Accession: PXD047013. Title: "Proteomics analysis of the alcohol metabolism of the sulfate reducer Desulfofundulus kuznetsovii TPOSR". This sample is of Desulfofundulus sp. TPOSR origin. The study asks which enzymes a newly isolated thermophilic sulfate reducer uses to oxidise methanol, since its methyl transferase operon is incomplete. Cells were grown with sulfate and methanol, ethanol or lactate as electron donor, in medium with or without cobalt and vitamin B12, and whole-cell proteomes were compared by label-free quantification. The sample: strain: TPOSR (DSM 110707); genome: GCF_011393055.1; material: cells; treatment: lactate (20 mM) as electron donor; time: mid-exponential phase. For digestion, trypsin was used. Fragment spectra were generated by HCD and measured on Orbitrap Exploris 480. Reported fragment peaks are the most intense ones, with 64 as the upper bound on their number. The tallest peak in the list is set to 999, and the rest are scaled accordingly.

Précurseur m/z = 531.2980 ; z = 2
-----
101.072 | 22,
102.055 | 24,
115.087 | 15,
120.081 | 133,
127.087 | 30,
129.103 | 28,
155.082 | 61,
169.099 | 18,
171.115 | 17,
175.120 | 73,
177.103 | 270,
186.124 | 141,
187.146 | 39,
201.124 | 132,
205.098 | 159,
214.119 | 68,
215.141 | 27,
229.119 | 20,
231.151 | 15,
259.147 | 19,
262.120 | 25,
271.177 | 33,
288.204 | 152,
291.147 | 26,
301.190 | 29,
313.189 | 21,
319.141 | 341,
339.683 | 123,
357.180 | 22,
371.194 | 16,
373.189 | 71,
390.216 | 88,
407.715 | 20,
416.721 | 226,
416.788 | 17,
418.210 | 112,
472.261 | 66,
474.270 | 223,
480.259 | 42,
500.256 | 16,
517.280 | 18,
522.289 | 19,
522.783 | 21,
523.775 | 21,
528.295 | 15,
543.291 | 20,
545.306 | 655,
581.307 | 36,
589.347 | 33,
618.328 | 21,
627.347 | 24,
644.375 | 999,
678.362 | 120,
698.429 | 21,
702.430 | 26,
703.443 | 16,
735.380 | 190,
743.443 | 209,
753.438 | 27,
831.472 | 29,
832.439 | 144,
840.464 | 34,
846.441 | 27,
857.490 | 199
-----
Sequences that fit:
- GFNVVAGEIR 90%
Modified residues: none
Elemental formula: C47H76N14O14
Theoretical neutral mass: 1060.5665 Da
Neutral mass: 1060.581 Da
Residues the ladder does not order: G1-F2, G7-E8
Labelled peaks: 175.120: y1, 288.204: y2, 474.270: y4, 545.306: y5, 644.375: y6, 743.443: y7, 857.490: y8, 205.098: b2, 319.141: b3, 418.210: b4, 517.280: b5, 271.177: y2-NH3, 627.347: y6-NH3, 840.464: y8-NH3, 500.256: b5-NH3, 177.103: a2, 291.147: a3, 390.216: a4, 522.289: p-H2O++, 522.783: p-NH3++, 171.115: internal-VA, 186.124: internal-NV-CO, 214.119: internal-NV, 262.120: internal-FN, 313.189: internal-NVV, 357.180: internal-VAGE, 371.194: internal-AGEI, 102.055: Imm-E, 120.081: Imm-F